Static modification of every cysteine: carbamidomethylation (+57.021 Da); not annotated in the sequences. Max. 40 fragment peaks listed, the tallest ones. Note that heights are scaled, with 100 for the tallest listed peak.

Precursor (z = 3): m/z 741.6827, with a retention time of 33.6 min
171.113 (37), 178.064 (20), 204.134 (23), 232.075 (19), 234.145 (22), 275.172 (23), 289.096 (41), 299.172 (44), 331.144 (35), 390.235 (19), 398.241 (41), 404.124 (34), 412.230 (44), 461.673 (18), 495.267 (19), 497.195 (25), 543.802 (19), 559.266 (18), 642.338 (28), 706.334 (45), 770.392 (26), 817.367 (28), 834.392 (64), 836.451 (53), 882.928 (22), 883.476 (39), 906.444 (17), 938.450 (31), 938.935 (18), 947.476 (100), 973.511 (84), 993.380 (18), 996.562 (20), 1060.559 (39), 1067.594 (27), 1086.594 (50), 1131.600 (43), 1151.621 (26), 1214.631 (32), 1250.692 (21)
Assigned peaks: 204.134 y2 +GK, 275.172 y3 +A, 412.230 y4 +H, 559.266 y5 +M(ox), 706.334 y6 +F, 834.392 y7 +Q, 947.476 y8 +L, 1060.559 y9 +L, 1131.600 y10 +A, 882.928 y16(2+), 171.113 b2 +VA, 331.144 b3 +C, 495.267 y5-64, 642.338 y6-64, 770.392 y7-64, 883.476 y8-64, 996.562 y9-64, 1067.594 y10-64, 1214.631 y11-64, 232.075 int. AC, 289.096 int. CQ, 404.124 int. CQD
Peptide: VACQDATAQM(ox)ALLQFM(ox)HAGK (0.99)
Molecular formula: C93H151N27O30S3
Precursor mass error: -0.9 ppm
Explained intensity: 58%
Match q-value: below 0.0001
Protein match: Aconitate hydratase A (Fjoh_1952, A5FII8)
Organism: Flavobacterium johnsoniae
Neutral mass: 2222.026 Da

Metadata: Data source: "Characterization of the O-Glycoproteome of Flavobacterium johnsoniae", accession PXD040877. The analysed material came from Flavobacterium johnsoniae UW101. Experimental condition: strain: UW101; extract: SDS-PAGE gel bands, trypsin digest. Protein digestion was performed with trypsin. Run on Orbitrap Fusion Lumos.